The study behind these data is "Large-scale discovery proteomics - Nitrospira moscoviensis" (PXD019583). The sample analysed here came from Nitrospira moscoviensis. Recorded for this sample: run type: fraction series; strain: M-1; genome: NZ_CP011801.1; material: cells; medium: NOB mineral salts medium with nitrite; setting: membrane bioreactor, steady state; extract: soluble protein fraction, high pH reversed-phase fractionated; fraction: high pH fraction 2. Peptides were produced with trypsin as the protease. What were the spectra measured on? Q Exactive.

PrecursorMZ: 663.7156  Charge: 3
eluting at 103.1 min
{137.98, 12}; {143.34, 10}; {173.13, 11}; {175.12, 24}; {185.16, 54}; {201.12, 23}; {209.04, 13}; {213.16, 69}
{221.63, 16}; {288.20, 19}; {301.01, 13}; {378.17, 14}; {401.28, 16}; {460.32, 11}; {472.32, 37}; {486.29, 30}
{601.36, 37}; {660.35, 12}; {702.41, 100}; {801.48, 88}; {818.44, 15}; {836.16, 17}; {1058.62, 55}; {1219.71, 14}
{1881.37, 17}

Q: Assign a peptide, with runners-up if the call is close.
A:
1) VLVTGGAGYIGSIVTEALLR, 99%

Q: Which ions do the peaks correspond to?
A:
173.13: internal-VT-CO
175.12: y1
185.16: a2
201.12: internal-VT
213.16: b2
288.20: y2
401.28: y3
472.32: y4
601.36: y5
702.41: y6
801.48: y7
818.44: b9
1058.62: y10

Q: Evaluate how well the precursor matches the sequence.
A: m/z calculated: 663.7175. Resulting error: -2.8 ppm.

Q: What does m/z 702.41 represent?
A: Ion: y6. m/z: 702.41. Corresponds to the last 6 residues (TEALLR), charge 1+.

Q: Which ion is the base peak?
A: What appears at m/z 702.41 is y6, namely the last 6 residues (TEALLR), charge 1+.